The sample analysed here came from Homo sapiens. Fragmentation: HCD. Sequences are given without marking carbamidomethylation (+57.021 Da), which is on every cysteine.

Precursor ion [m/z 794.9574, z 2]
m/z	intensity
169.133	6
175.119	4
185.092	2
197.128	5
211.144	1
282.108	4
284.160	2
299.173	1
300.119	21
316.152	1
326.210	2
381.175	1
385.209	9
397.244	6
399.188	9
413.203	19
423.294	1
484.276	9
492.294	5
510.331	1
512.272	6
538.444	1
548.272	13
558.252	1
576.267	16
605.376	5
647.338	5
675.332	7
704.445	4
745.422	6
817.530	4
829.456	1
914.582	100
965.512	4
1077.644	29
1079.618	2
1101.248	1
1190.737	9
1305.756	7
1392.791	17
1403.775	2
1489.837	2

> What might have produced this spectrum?
VPSDLYPLVLGFLR (firm, 99%)

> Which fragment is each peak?
y8 at 914.582 | y9 at 1077.644 | internal PSD at 300.119 | internal PSDL at 413.203 | y12 at 1392.791 | internal PSDLY at 576.267 | a5 at 484.276 | b4 at 399.188 | y10 at 1190.737 | y11 at 1305.756 | b6 at 675.332 | b5 at 512.272 | y13++ at 745.422 | a2 at 169.133 | b2 at 197.128 | y5 at 605.376 | y4 at 492.294 | a6 at 647.338 | y7 at 817.530 | internal PSD-H2O at 282.108 | y6 at 704.445 | y1 at 175.119 | b10-H2O at 1079.618 | internal PS at 185.092 | y13 at 1489.837 | b3 at 284.160 | b4-H2O at 381.175 | internal SDL at 316.152 | internal PL at 211.144 | internal PLVL at 423.294

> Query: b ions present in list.
b2, b3, b4, b5 and b6.

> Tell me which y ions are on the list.
y1, y4, y5, y6, y7, y8, y9, y10, y11, y12 and y13.